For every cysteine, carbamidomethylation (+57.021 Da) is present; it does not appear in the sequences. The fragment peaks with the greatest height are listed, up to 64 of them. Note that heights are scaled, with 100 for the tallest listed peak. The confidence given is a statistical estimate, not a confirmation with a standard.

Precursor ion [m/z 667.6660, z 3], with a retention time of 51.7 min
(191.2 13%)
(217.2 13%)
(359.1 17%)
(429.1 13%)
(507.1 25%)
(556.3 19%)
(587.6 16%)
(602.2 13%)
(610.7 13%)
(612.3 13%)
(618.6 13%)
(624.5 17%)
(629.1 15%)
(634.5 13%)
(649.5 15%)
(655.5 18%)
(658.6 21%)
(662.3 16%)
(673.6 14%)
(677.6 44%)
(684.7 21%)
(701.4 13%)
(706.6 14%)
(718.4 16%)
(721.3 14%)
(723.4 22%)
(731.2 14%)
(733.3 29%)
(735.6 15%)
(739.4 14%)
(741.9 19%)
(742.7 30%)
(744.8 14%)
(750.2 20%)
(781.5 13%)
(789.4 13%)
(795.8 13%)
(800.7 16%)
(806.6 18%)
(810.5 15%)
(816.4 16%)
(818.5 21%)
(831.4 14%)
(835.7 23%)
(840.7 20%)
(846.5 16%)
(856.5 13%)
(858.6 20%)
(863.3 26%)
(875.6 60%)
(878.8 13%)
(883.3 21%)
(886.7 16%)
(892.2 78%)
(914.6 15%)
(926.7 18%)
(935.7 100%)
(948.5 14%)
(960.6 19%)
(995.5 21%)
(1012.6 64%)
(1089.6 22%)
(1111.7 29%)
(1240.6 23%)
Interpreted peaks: y7+ (818.5) | y8+ +G (875.6) | y9+ +H (1012.6) | y9++ (507.1) | y10+ +V (1111.7) | y10++ (556.3) | y11+ +E (1240.6) | y12++ +L (677.6) | y13++ +E (741.9) | y16++ +GGW (892.2) | y17++ +S (935.7) | y9-NH3+ (995.5) | y15++ or b16++ (863.3)
First choice: MSGGWELEVHGTEAKLTR
Chance of being right: 0.99
Formula: C86H137N25O28S
Monoisotopic mass: 1999.9786 Da
Share of listed intensity explained: 39%
Bond coverage: 9 of 17
Precursor neutral mass: 1999.976 Da
Stretches of unproven order: G3-W5, T12-R18

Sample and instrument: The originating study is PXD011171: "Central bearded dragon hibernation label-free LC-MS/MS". The sample originates from Pogona vitticeps. Protease used: trypsin. Instrument of acquisition: Orbitrap Fusion Lumos. MS2 resolution: low (0.5 m/z tolerance).